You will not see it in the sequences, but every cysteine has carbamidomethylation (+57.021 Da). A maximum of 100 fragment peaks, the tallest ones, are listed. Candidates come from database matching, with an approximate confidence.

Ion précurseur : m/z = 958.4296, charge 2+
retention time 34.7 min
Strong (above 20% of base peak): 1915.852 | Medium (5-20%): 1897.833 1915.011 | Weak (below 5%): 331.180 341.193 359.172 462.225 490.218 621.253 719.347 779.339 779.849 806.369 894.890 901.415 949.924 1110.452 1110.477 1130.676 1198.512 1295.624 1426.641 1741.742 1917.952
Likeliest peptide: GGMIMMGKDFENTYGHK
Reliability: very likely
Molecular formula: C82H126N22O25S3
Calculated monoisotopic mass: 1914.8427 Da
Intensity explained: 83%
Bonds covered: 7 of 16
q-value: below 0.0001
Protein match: Serine hydroxymethyltransferase (glyA, A0A3M7TFI4)
Position in protein: 226-242
Organism: Chryseobacterium nematophagum
Order taken from the database: M3-I4, G7-K8, D9-E11, N12-Y14, G15-K17
Matched peaks: 331.180 is a4+; 341.193 is y3+; 359.172 is b4+; 490.218 is b5+; 621.253 is b6+; 719.347 is y6+; 779.339 is y13++; 806.369 is b8+; 901.415 is y15++; 949.924 is parent-NH3++; 1110.477 is y9+; 1295.624 is y11+; 1426.641 is y12+; 1915.852 is parent+

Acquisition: Species: Chryseobacterium nematophagum. The sample: material: culture supernatant (secreted proteins); time: overnight culture; extract: TCA precipitation. Digestion: trypsin. Instrument of acquisition: timsTOF HT.